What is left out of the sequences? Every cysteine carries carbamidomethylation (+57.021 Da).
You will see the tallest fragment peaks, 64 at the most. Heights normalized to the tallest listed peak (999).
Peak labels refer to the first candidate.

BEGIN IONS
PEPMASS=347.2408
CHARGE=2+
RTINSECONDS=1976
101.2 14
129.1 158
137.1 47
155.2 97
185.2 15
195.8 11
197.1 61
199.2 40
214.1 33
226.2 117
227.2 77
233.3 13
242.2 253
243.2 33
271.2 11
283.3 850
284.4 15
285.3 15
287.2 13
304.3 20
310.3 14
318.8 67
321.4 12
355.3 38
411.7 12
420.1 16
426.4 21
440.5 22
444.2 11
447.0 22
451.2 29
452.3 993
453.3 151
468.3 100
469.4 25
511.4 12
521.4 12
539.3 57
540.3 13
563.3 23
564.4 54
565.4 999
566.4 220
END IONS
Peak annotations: 155.2 = y1 | 226.2 = y2 | 452.3 = y4 | 565.4 = y5 | 283.3 = y5^2+ | 318.8 = y6^2+ | 129.1 = b2 | 242.2 = b3 | 355.3 = b4 | 468.3 = b5 | 539.3 = b6 | 137.1 = y1-H2O | 214.1 = a3 | 453.3 = y4 iso1 | 469.4 = b5 iso1 | 540.3 = b6 iso1 | 566.4 = y5 iso1
Putative peptide: GAIILAK[+8.0142]
Reliability: 99%
Share of listed intensity explained: 88% | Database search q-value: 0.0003 | From protein: Small ribosomal subunit protein uS5 (RPS2, P15880) | Residues: 153-159 | Species: Homo sapiens | Measured neutral mass: 692.467 Da

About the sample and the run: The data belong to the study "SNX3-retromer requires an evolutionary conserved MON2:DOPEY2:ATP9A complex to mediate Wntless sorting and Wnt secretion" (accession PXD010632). Sample species: Homo sapiens. The study identifies interaction partners of the retromer-associated sorting nexin SNX3 in human cells to understand how SNX3-retromer sorts the Wnt chaperone Wntless. GFP, GFP-SNX3 and GFP-SNX12 expressing RPE-1 cells were SILAC-labelled, immunoisolated with GFP traps, pooled and analysed together in one multiplexed LC-MS/MS dataset. The sample: strain: RPE-1; material: cell lysate; extract: GFP nanotrap immunoprecipitation; silac channels: GFP (light), GFP-SNX3 (medium), GFP-SNX12 (heavy). The proteins underwent trypsin digestion. Spectra were recorded on LTQ Orbitrap Velos using CID fragmentation. The fragment scans are low resolution (about ±0.5 m/z).